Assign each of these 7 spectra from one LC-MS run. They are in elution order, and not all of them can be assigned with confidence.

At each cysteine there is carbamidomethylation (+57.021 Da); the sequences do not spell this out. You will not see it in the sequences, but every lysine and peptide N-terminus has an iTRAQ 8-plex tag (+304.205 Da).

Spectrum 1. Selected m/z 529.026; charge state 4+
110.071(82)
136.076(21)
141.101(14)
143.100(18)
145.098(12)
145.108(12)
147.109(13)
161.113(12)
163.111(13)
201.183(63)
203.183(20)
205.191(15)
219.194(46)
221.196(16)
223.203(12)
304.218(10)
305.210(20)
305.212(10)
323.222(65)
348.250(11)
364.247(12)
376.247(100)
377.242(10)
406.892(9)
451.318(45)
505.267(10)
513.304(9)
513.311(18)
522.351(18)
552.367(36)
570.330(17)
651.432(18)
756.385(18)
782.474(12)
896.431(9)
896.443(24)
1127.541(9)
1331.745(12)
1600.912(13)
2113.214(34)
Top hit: AANYHEHAMYVAK (leaning)
Measured neutral mass: 2112.075 Da
Fragment matches: y1 = 451.318; y2 = 522.351; b1 = 376.247; b7 = 1127.541; a1 = 348.250; imm(H) = 110.071; imm(Y) = 136.076; cleaved tag = 305.212

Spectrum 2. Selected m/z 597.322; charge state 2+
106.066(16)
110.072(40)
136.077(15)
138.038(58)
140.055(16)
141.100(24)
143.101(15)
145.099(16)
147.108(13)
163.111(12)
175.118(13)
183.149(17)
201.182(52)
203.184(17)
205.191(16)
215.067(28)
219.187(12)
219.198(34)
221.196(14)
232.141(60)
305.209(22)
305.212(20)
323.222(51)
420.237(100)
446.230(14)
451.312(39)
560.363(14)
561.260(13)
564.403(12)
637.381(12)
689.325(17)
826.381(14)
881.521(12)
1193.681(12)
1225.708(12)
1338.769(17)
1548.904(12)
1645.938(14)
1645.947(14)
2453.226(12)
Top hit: unknown
Measured neutral mass: 1192.629 Da

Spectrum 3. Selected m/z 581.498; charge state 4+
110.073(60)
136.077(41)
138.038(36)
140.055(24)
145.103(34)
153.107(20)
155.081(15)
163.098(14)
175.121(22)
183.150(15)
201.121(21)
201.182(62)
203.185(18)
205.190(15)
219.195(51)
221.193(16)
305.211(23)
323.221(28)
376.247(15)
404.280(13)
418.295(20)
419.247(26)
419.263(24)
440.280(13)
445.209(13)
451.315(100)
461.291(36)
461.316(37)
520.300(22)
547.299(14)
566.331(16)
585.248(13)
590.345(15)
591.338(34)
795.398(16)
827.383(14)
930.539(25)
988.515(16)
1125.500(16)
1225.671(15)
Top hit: no confident match
Measured neutral mass: 2321.963 Da

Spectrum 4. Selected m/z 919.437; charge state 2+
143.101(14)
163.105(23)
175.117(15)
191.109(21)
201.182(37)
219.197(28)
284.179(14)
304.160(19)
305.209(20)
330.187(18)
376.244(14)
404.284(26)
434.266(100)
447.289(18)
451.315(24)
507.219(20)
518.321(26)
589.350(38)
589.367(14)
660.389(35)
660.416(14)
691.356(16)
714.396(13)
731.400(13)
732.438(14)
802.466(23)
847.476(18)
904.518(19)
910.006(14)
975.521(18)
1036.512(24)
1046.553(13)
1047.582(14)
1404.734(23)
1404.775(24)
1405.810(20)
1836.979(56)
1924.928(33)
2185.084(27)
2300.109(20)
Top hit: ECPDGADEETVRR (leaning); or EASHSLCTSASDLR (doubtful)
Measured neutral mass: 1836.859 Da
Fragment matches (best match): y1 = 175.117; y5 = 660.389; y8 = 975.521; b1 = 434.266; b3 = 691.356

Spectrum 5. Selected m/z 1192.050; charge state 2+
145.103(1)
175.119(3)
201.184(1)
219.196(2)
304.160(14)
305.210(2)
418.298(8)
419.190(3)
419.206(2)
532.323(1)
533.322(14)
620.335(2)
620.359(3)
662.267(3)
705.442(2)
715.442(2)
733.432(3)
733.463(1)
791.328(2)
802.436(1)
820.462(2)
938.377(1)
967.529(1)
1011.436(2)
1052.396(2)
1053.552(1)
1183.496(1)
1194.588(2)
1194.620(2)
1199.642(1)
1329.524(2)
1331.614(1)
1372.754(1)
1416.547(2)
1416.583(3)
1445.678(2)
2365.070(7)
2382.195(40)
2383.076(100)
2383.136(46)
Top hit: unidentified
Measured neutral mass: 2382.085 Da

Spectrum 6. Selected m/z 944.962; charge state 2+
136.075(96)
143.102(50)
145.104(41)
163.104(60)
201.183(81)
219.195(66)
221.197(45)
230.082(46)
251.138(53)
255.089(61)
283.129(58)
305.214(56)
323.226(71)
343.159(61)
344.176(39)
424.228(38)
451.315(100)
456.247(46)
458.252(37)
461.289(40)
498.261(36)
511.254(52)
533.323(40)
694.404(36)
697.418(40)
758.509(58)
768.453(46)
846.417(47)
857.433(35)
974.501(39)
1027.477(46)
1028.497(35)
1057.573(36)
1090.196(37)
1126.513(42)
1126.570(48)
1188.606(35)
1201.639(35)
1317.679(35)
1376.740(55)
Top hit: unassigned
Measured neutral mass: 1887.909 Da

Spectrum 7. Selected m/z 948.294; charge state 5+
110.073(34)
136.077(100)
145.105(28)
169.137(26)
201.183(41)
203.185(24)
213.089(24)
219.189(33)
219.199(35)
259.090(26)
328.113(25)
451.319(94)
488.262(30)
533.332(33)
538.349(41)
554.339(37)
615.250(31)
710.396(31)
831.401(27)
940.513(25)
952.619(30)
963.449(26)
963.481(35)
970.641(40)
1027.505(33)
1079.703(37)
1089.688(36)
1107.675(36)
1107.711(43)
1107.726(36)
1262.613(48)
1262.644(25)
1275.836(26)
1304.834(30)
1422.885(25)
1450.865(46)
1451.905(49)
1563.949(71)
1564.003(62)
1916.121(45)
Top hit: none found
Measured neutral mass: 4736.434 Da

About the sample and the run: organism=Arachis hypogaea. The sample: run type: fraction series; material: shell; extract: high-pH reversed-phase peptide fraction; itraq channels: mixed treatment conditions. Protein cleavage by trypsin. MS used: TripleTOF 5600.